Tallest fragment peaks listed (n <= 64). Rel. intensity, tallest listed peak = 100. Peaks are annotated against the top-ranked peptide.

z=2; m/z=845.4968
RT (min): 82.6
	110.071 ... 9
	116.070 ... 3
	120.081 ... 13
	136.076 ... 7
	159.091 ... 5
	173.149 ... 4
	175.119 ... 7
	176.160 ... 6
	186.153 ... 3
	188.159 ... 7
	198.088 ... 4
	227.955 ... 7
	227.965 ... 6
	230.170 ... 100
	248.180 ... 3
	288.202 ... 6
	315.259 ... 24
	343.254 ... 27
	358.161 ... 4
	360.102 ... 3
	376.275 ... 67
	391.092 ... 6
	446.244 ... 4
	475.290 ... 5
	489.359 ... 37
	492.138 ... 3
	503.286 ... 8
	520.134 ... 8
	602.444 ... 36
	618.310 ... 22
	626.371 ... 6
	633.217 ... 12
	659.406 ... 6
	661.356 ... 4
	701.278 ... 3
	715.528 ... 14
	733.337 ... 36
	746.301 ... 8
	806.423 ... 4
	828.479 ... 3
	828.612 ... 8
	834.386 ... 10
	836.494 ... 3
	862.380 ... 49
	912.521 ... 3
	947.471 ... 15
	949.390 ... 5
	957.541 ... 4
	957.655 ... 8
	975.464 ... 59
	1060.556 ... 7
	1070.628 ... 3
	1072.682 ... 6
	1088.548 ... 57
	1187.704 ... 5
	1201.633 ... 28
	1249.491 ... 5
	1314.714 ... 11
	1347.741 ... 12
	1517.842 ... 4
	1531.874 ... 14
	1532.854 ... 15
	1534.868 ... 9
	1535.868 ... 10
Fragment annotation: 230.170: whole tag | 315.259: a1 | 343.254: b1 | 358.161: internal DEL | 360.102: internal DDE | 376.275: y1 | 391.092: internal C[+57.0215]DD | 475.290: a2 | 489.359: y2 | 503.286: b2 | 520.134: internal C[+57.0215]DDE | 602.444: y3 | 618.310: b3 | 715.528: y4 | 733.337: b4 | 828.612: y5 | 834.386: a5 | 836.494: precursor-H2O++ | 862.380: b5 | 947.471: a6 | 957.655: y6 | 975.464: b6 | 1060.556: a7 | 1072.682: y7 | 1088.548: b7 | 1187.704: y8 | 1201.633: b8 | 1314.714: b9 | 1347.741: y9
Candidates: {"[+229.1629]-IC[+57.0215]DDELILIK[+229.1629]": "near certain, 99%"}
PTMs: a TMT 6/10/11-plex tag on the N-terminus, carbamidomethylation on C2 and a TMT 6/10/11-plex tag on K10 | Elemental formula: C70[13C]8H134N14[15N]2O22S | Mass error: +0.1 ppm | Cleavages seen: 9 of 9 | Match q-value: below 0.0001 | Protein match: T-complex protein 1 subunit alpha (CCT1, P12613) | Residues: 359-368 | Species: Drosophila melanogaster | Precursor neutral mass: 1688.979 Da | Stretches of unproven order: none

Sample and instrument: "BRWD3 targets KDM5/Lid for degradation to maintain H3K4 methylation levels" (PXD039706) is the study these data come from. Sample: Drosophila melanogaster. Peptides were generated by digestion with trypsin. Instrument: Orbitrap Fusion (fragmentation by HCD).